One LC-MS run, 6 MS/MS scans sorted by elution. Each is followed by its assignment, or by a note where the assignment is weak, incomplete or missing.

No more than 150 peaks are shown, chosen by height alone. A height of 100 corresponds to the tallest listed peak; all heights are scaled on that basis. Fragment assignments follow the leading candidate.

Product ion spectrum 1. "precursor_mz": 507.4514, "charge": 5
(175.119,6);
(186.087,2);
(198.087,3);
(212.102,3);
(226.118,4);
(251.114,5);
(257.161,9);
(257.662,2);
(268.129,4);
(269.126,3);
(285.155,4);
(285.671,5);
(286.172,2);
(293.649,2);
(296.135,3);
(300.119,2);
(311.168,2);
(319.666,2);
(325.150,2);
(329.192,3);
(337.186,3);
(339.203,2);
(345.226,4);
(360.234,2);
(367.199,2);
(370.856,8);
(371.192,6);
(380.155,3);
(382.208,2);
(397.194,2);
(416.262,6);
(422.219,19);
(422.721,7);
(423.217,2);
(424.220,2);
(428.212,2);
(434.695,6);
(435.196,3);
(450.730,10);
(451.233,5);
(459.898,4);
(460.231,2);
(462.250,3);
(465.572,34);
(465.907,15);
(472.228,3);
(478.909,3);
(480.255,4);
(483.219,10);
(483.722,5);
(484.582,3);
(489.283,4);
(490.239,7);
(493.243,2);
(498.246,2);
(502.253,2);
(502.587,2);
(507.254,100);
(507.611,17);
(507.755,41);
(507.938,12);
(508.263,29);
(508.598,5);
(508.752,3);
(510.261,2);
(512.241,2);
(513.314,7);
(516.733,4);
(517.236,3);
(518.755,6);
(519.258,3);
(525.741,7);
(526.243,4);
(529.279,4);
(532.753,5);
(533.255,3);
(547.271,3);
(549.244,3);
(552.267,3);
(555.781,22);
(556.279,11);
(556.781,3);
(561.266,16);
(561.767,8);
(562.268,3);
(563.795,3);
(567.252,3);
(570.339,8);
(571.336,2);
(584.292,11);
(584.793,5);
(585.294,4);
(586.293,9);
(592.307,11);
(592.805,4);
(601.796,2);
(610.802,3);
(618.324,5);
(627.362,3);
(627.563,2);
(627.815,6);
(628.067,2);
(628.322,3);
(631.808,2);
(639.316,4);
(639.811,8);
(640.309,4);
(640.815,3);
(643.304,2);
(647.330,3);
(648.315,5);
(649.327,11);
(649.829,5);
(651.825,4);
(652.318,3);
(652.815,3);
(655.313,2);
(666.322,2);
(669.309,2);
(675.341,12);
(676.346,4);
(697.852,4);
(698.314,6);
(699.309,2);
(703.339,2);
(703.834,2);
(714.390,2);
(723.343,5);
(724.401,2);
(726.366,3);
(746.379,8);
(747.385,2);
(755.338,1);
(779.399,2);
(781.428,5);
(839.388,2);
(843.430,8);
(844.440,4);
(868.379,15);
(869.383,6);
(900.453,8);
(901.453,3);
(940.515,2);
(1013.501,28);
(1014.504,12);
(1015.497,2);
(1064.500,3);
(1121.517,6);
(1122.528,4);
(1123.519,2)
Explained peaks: 175.119 (y1), 186.087 (int. QG), 226.118 (int. GPA), 257.161 (int. GAK), 268.129 (int. P[+15.9949]GP), 285.155 (int. GVQ), 300.119 (int. GEP[+15.9949]), 325.150 (int. GPP[+15.9949]G), 360.234 (y3), 367.199 (int. P[+15.9949]GPV), 370.856 (y11^3), 371.192 (y11^3 iso1), 382.208 (int. VQGP), 422.219 (y8^2), 422.721 (y8^2 iso1), 424.220 (int. P[+15.9949]GPVG), 428.212 (int. KGEP[+15.9949]), 434.695 (b10-H2O^2), 435.196 (b10-H2O^2 iso1), 450.730 (y9^2), 451.233 (y9^2 iso1), 465.572 (y14^3), 465.907 (y14^3 iso1), 483.219 (b11-H2O^2), 483.722 (b11-H2O^2 iso1), 484.582 (y15^3), 489.283 (y4), 493.243 (int. PP[+15.9949]GPAG), 498.246 (y10-H2O^2), 512.241 (b6-H2O), 532.753 (b12-H2O^2), 533.255 (b12-H2O^2 iso1), 547.271 (y11-NH3^2), 555.781 (y11^2), 556.279 (y11^2 iso1), 556.781 (y11^2 iso2), 561.266 (b13-H2O^2), 561.767 (b13-H2O^2 iso1), 562.268 (b13-H2O^2 iso2), 584.292 (y12^2), 584.793 (y12^2 iso1), 585.294 (y12^2 iso2), 610.802 (b14-H2O^2), 618.324 (y5), 639.316 (y13-H2O^2), 639.811 (y13-NH3^2), 640.309 (y13-NH3^2 iso1), 640.815 (y13-NH3^2 iso2), 648.315 (y13^2), 675.341 (y6), 676.346 (y6 iso1), 697.852 (y14^2), 698.314 (b8-H2O), 703.339 (b16-H2O^2), 703.834 (b16-NH3^2), 726.366 (y15^2), 746.379 (y7), 747.385 (y7 iso1), 843.430 (y8), 844.440 (y8 iso1), 868.379 (b10-H2O), 869.383 (b10-H2O iso1), 900.453 (y9), 901.453 (y9 iso1), 1013.501 (y10), 1014.504 (y10 iso1), 1064.500 (b12-H2O), 1121.517 (b13-H2O), 1122.528 (b13-H2O iso1)
Match: GDTGAKGEP[+15.9949]GPVGVQGPP[+15.9949]GPAGEEGKR 0.70; else anything else 0.30

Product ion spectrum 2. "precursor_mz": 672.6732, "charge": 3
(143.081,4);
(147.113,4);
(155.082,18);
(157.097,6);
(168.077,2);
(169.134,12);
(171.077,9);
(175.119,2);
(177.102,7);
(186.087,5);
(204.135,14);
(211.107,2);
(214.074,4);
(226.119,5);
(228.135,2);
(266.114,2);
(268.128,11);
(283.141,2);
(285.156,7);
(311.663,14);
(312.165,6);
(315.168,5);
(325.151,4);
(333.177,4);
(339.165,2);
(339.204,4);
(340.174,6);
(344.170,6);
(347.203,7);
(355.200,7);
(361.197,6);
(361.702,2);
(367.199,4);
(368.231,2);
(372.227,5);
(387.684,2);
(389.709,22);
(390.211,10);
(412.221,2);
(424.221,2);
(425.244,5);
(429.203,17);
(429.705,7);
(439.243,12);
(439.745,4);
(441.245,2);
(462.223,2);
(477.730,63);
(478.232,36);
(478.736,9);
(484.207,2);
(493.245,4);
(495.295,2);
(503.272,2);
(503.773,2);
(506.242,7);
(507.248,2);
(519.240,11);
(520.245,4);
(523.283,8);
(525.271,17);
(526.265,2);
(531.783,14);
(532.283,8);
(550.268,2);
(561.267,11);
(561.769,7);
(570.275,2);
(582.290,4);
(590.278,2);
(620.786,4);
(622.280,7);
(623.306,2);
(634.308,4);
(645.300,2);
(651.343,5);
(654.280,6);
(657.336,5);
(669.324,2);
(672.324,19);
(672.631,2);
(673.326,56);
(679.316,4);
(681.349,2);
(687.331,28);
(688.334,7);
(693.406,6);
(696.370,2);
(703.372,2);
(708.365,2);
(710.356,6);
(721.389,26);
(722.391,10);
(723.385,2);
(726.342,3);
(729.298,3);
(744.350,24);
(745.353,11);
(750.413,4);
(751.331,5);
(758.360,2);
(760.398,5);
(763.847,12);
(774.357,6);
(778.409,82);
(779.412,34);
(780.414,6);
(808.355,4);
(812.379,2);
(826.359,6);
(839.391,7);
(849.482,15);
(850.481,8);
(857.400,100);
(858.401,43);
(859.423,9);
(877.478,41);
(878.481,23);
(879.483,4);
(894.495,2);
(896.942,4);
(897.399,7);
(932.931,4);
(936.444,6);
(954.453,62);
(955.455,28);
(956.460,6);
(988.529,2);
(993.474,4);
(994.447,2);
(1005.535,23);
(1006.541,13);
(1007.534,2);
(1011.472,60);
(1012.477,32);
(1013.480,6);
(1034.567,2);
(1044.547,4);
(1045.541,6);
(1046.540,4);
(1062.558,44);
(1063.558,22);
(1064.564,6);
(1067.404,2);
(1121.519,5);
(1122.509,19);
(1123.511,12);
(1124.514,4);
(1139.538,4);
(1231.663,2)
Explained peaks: none
Match: unknown

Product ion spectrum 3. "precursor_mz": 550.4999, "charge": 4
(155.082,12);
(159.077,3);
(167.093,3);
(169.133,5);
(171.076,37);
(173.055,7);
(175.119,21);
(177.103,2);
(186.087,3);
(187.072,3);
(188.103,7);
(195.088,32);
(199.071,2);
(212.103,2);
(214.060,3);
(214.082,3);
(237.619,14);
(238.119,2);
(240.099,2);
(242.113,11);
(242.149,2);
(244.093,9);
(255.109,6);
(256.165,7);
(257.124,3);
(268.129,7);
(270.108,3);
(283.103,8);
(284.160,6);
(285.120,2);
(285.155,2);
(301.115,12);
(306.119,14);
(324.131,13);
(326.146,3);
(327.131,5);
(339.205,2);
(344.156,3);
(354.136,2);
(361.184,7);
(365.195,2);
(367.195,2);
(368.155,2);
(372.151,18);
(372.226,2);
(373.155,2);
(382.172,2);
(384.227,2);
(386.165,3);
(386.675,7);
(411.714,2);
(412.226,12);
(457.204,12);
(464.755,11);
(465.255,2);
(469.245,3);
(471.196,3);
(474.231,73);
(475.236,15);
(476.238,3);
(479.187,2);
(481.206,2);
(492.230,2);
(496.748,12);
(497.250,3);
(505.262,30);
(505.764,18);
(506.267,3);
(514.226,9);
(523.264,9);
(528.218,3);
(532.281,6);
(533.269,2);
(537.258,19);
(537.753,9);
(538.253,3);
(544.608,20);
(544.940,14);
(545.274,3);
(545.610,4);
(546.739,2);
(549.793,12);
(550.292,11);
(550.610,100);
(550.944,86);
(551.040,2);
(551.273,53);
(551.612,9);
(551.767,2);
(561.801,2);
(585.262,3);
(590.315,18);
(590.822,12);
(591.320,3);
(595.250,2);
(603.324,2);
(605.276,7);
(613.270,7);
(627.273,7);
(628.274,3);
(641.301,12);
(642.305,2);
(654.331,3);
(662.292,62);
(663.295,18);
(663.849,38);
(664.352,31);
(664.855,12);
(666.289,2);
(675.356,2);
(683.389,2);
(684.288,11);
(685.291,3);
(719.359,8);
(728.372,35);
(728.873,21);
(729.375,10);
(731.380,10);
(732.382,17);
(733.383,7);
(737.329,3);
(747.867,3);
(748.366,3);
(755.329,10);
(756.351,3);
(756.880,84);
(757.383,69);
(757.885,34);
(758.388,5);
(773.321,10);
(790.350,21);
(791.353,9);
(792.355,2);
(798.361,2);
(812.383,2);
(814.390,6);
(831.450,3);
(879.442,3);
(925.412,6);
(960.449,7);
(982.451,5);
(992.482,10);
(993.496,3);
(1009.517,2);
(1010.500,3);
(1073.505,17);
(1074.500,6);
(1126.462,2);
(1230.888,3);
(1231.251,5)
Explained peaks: 173.055 (b2), 175.119 (y1), 237.619 (y4^2), 238.119 (y4^2 iso1), 242.113 (int. GAP[+15.9949]), 244.093 (b3), 257.124 (int. QGA), 283.103 (b4-H2O), 284.160 (int. P[+15.9949]GL), 301.115 (b4), 344.156 (y3-NH3), 354.136 (b5-H2O), 361.184 (y3), 372.151 (b5), 373.155 (b5 iso1), 386.165 (int. P[+15.9949]GSQ), 386.675 (y7-H2O^2), 457.204 (y4-NH3), 474.231 (y4), 475.236 (y4 iso1), 476.238 (y4 iso2), 514.226 (int. P[+15.9949]GSQGA), 537.258 (y10^2), 595.250 (b8-H2O), 605.276 (y5), 662.292 (y6), 663.295 (y6 iso1), 773.321 (y7-NH3), 790.350 (y7), 791.353 (y7 iso1), 792.355 (y7 iso2), 960.449 (y9), 1073.505 (y10), 1074.500 (y10 iso1)
Match: GDAGAP[+15.9949]GAP[+15.9949]GSQGAP[+15.9949]GLQGMP[+15.9949]GER 0.65; else anything else 0.35

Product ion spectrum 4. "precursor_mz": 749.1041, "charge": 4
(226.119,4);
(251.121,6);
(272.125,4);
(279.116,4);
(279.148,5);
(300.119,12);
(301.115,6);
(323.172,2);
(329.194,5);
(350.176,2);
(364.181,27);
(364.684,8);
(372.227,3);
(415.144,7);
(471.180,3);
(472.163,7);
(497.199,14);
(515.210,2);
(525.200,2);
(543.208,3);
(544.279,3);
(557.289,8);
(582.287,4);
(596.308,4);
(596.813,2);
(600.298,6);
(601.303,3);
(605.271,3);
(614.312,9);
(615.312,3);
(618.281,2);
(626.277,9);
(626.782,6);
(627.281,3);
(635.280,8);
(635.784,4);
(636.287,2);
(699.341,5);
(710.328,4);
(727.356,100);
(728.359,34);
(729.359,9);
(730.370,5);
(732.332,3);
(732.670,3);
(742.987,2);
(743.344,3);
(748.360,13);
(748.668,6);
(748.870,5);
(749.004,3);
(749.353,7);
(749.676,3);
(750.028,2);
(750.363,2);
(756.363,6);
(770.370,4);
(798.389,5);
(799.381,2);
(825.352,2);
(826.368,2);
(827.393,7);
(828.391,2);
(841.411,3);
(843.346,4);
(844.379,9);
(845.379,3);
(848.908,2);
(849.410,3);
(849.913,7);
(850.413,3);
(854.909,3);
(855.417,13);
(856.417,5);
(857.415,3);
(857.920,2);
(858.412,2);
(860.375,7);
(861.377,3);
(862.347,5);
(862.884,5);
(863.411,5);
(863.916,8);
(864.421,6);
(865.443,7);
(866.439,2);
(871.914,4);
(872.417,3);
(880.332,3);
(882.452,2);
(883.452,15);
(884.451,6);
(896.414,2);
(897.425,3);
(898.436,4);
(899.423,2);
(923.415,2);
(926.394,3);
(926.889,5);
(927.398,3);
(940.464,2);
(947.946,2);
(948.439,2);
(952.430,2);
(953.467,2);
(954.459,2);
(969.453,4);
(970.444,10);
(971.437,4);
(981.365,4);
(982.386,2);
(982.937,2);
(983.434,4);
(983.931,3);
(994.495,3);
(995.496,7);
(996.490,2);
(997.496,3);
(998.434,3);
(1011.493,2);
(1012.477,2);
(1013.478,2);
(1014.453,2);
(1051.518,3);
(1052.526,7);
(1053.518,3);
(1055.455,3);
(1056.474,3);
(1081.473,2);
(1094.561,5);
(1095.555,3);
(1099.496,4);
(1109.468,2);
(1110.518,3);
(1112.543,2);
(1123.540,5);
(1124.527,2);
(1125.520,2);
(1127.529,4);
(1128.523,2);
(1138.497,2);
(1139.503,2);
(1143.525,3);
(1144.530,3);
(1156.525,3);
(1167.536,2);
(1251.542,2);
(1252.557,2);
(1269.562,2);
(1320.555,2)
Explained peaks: 279.148 (y5^2), 300.119 (int. P[+15.9949]GE), 301.115 (b3), 329.194 (y3), 364.181 (y7^2), 364.684 (y7^2 iso1), 471.180 (int. P[+15.9949]GENG), 557.289 (y5), 614.312 (y6), 615.312 (y6 iso1), 626.277 (y13-NH3^2), 626.782 (y13-NH3^2 iso1), 627.281 (y13-NH3^2 iso2), 710.328 (y7-NH3), 727.356 (y7), 728.359 (y7 iso1), 729.359 (y7 iso2), 756.363 (b24^3), 798.389 (y8), 826.368 (b9-H2O), 844.379 (b9), 845.379 (b9 iso1), 854.909 (b18-NH3^2), 855.417 (y9), 856.417 (y9 iso1), 857.415 (y9 iso2), 858.412 (y9 iso3), 863.411 (b18^2), 863.916 (b18^2 iso1), 864.421 (b18^2 iso2), 898.436 (y28^3), 952.430 (y10-NH3), 969.453 (y10), 1014.453 (b11), 1081.473 (y11-NH3), 1110.518 (b12-NH3), 1127.529 (b12), 1128.523 (b12 iso1), 1138.497 (y12-NH3), 1139.503 (y12-NH3 iso1), 1251.542 (y13-NH3)
Match: NGEKGETGAP[+15.9949]GLKGENGLP[+15.9949]GENGAP[+15.9949]GPMGPR 0.30; else anything else 0.70

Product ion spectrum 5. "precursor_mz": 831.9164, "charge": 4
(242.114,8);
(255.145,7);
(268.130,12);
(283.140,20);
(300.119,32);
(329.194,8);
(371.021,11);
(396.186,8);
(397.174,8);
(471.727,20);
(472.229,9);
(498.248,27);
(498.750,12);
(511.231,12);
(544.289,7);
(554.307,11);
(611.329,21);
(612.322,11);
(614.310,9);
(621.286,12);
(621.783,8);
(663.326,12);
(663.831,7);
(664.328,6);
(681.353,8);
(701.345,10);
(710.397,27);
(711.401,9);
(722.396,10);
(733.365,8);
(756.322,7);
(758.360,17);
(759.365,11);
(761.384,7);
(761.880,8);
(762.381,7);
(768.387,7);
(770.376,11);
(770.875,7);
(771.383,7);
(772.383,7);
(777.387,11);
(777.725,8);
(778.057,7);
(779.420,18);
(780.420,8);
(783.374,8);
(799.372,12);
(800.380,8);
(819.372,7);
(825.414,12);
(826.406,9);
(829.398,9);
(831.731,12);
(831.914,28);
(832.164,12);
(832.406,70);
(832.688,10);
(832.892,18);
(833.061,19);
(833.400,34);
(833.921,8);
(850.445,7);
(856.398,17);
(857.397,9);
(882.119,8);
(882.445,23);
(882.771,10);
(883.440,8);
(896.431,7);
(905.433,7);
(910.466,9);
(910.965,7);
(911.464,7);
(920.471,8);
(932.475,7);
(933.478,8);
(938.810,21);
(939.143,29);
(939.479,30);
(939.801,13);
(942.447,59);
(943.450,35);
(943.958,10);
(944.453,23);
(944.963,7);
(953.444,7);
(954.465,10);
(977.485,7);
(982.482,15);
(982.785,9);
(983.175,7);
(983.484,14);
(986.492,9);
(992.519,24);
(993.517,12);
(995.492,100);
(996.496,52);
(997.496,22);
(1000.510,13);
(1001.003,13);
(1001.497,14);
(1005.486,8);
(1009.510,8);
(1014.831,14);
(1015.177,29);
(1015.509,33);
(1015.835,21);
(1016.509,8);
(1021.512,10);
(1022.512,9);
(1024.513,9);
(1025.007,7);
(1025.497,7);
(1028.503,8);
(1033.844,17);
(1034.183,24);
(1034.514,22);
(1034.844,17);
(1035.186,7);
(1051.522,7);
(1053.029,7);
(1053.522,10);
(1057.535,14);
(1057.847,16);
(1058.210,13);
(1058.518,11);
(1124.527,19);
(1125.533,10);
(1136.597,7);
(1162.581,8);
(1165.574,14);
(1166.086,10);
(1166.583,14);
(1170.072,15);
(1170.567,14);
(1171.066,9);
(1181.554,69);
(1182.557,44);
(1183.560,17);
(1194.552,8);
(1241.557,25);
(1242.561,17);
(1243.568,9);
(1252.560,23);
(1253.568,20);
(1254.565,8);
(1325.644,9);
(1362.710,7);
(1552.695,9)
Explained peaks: 255.145 (y2-NH3), 268.130 (int. P[+15.9949]GP), 283.140 (b4), 300.119 (int. GEP[+15.9949]), 329.194 (y3), 498.248 (y10^2), 498.750 (y10^2 iso1), 511.231 (b6), 554.307 (y5), 611.329 (y6), 663.326 (b8-H2O), 664.328 (b8-H2O iso1), 681.353 (b15^2), 701.345 (b16-NH3^2), 710.397 (y7), 711.401 (y7 iso1), 777.387 (b26^3), 777.725 (b26^3 iso1), 778.057 (b26^3 iso2), 825.414 (y8), 831.914 (precursor^4), 832.164 (precursor^4 iso1), 882.119 (y28^3), 882.445 (y9), 883.440 (y9 iso1), 905.433 (b30^3), 938.810 (y30^3), 939.143 (y30^3 iso1), 939.479 (y30^3 iso2), 977.485 (b11-H2O), 982.482 (y21^2), 995.492 (b11), 996.496 (b11 iso1), 997.496 (b11 iso2), 1014.831 (y32^3), 1033.844 (y33^3), 1034.183 (y33^3 iso1), 1034.514 (y33^3 iso2), 1034.844 (y33^3 iso3), 1057.535 (y34^3), 1124.527 (y11), 1125.533 (y11 iso1), 1165.574 (b13), 1166.583 (b13 iso1), 1181.554 (y12), 1182.557 (y12 iso1), 1183.560 (y12 iso2)
Match: GPAGPMGLTGRP[+15.9949]GPVGP[+15.9949]P[+15.9949]GSGGLKGEP[+15.9949]GDVGPQGPR 0.35; else anything else 0.65

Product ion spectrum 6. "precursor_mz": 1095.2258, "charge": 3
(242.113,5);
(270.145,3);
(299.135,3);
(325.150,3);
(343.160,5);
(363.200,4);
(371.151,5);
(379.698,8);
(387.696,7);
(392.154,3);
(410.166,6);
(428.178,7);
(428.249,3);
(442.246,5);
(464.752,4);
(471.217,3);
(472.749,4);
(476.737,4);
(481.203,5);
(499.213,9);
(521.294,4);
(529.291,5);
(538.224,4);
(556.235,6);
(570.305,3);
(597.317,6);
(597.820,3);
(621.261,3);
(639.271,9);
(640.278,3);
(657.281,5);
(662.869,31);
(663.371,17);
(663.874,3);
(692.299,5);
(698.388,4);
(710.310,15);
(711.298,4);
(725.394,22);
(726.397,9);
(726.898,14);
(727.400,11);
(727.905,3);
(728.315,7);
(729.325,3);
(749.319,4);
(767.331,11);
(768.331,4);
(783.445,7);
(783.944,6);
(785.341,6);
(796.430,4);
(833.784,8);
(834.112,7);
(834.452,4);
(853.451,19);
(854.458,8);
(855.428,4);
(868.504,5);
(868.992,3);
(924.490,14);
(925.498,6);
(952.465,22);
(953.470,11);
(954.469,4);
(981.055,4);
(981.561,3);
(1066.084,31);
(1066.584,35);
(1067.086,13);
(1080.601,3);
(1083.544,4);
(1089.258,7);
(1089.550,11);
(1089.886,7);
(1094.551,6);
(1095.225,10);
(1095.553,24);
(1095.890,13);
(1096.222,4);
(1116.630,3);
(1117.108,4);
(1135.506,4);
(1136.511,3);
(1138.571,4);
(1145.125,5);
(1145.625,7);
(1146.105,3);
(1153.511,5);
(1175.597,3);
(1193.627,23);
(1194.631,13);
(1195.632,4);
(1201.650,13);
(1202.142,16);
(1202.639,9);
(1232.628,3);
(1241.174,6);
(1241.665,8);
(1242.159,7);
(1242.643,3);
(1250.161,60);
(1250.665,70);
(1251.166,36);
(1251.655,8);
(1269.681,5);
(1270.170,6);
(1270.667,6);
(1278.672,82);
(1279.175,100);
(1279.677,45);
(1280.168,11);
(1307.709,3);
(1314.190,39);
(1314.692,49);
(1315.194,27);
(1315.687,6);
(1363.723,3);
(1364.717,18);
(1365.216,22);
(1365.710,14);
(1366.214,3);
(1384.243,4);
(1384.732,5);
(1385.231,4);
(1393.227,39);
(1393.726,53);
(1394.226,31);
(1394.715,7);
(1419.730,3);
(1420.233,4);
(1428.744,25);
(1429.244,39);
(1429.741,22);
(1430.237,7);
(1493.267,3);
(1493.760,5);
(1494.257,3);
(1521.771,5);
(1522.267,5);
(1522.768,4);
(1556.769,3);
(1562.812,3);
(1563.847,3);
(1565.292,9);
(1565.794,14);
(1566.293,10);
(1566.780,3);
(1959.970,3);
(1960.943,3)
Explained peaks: 242.113 (b3), 299.135 (b4), 325.150 (int. GPP[+15.9949]G), 387.696 (y7^2), 410.166 (b5-H2O), 428.178 (b5), 471.217 (a6), 472.749 (y9^2), 481.203 (b6-H2O), 499.213 (b6), 529.291 (y10^2), 538.224 (b7-H2O), 556.235 (b7), 639.271 (b8-H2O), 640.278 (b8-H2O iso1), 657.281 (b8), 662.869 (y13^2), 663.371 (y13^2 iso1), 663.874 (y13^2 iso2), 698.388 (y14^2), 710.310 (b9-H2O), 726.898 (y15^2), 727.400 (y15^2 iso1), 727.905 (y15^2 iso2), 728.315 (b9), 767.331 (b10-H2O), 768.331 (b10-H2O iso1), 783.445 (y16^2), 783.944 (y16^2 iso1), 785.341 (b10), 868.504 (y18^2), 981.055 (y20^2), 981.561 (y20^2 iso1), 1066.084 (y22^2), 1066.584 (y22^2 iso1), 1067.086 (y22^2 iso2), 1089.550 (precursor-NH3^3), 1089.886 (precursor-NH3^3 iso1), 1095.225 (precursor^3), 1095.553 (precursor^3 iso1), 1095.890 (precursor^3 iso2), 1096.222 (precursor^3 iso3), 1135.506 (b14-H2O), 1136.511 (b14-H2O iso1), 1145.125 (y24^2), 1145.625 (y24^2 iso1), 1153.511 (b14), 1201.650 (y25^2), 1202.142 (y25^2 iso1), 1202.639 (y25^2 iso2), 1241.174 (y26-H2O^2), 1241.665 (y26-H2O^2 iso1), 1242.159 (y26-H2O^2 iso2), 1250.161 (y26^2), 1250.665 (y26^2 iso1), 1251.166 (y26^2 iso2), 1269.681 (y27-H2O^2), 1278.672 (y27^2), 1279.175 (y27^2 iso1), 1279.677 (y27^2 iso2), 1280.168 (y27^2 iso3), 1307.709 (y13-NH3), 1314.190 (y28^2), 1314.692 (y28^2 iso1), 1315.194 (y28^2 iso2), 1315.687 (y28^2 iso3), 1364.717 (y29^2), 1365.216 (y29^2 iso1), 1365.710 (y29^2 iso2), 1366.214 (y29^2 iso3), 1384.243 (y30-H2O^2), 1393.227 (y30^2), 1393.726 (y30^2 iso1), 1394.226 (y30^2 iso2), 1419.730 (y31-H2O^2), 1420.233 (y31-H2O^2 iso1), 1428.744 (y31^2), 1429.244 (y31^2 iso1), 1429.741 (y31^2 iso2), 1430.237 (y31^2 iso3), 1493.267 (y32^2), 1493.760 (y32^2 iso1), 1494.257 (y32^2 iso2), 1521.771 (y33^2), 1522.267 (y33^2 iso1), 1522.768 (y33^2 iso2), 1556.769 (y34-NH3^2), 1565.292 (y34^2), 1565.794 (y34^2 iso1), 1566.293 (y34^2 iso2), 1959.970 (b23)
Match: GPSGEAGTAGPP[+15.9949]GTP[+15.9949]GPQGLLGAPGILGLP[+15.9949]GSRGER 0.65; else GPSGEAGTAGPP[+15.9949]GTP[+15.9949]GPQGLLGAP[+15.9949]GILGLPGSRGER 0.05; else anything else 0.30

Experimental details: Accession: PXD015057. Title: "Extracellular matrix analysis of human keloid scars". Sample source (organism): Homo sapiens. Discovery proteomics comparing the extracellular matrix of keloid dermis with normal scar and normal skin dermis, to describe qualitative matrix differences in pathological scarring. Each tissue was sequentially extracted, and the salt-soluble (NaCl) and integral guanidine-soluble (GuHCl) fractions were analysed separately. Experimental condition: material: dermis (de-epithelialized skin); extract: 4 M guanidine hydrochloride (integral ECM fraction). Digest: trypsin. The instrument in this experiment was Q Exactive.